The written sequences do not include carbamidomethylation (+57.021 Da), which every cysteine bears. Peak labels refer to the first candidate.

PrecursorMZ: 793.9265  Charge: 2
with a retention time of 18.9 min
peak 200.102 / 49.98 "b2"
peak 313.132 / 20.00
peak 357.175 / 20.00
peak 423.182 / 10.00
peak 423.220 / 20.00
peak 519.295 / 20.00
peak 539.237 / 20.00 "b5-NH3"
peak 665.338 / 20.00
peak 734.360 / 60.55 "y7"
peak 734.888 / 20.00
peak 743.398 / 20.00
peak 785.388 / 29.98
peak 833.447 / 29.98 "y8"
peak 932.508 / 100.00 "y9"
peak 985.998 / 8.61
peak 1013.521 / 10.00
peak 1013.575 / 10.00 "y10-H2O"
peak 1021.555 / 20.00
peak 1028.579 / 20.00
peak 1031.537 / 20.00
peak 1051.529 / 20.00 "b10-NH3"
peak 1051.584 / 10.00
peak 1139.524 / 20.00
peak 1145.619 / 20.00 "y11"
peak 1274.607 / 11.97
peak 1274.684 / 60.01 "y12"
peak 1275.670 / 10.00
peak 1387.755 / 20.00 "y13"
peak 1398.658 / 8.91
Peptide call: AQLENVVVSQDGLSK [probable]
PTMs: none
Calculated monoisotopic mass: 1585.8312 Da
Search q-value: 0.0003
Observed mass: 1585.838 Da

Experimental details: Experimental condition: organism: Schwanniomyces etchellsii; strain: CECT 11406; material: yeast cells. Protein digestion was performed with trypsin. Tandem mass spectra were obtained on TripleTOF 6600+.